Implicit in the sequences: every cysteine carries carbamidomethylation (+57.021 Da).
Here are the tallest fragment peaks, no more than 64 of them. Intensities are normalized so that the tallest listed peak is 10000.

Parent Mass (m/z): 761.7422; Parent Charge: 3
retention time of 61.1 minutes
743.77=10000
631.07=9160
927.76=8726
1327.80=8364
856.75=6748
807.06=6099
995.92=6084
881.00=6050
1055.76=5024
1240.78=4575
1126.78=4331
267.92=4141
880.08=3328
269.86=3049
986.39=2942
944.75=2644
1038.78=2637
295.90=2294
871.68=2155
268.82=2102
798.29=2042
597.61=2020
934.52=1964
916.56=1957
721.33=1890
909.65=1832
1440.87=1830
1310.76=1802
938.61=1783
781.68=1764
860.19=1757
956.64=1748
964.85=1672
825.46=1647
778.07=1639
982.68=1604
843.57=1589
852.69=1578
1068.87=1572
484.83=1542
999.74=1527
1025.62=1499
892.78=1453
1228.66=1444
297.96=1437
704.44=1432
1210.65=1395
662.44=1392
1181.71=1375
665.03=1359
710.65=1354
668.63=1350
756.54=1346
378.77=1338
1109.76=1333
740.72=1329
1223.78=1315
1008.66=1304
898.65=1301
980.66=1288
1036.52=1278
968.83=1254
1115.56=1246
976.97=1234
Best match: FFTEFGNLSNAQAILGNAKIK
How sure: firm, 99%
Theoretical neutral mass: 2282.2059 Da | Error: -0.5 ppm | Matched intensity: 44% | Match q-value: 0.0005 | Protein: Hemoglobin subunit beta-1-like (LOC110078124, A0A6J0TGC1) | Location: 42-62 | Observed mass: 2282.205 Da | Order not shown by the fragments: F2-T3, F5-G6, L15-K21
Marked peaks: 721.33: y14++; 743.77: y7; 778.07: y15++; 825.46: b7-H2O; 843.57: b7; 856.75: y8; 880.08: y17++; 909.65: y9-H2O; 927.76: y9; 938.61: b8-H2O; 944.75: y18++; 956.64: b8; 1025.62: b9-H2O; 1055.76: y10; 1068.87: y20++; 1126.78: y11; 1210.65: b11-H2O; 1228.66: b11; 1240.78: y12; 1327.80: y13; 1440.87: y14

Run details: The sample is from Pogona vitticeps. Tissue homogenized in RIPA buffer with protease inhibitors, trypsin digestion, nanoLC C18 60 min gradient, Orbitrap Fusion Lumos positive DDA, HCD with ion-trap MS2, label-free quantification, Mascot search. Proteins were subjected to digestion with trypsin. MS used: Orbitrap Fusion Lumos. Expect fragment mass errors of up to 0.5 m/z.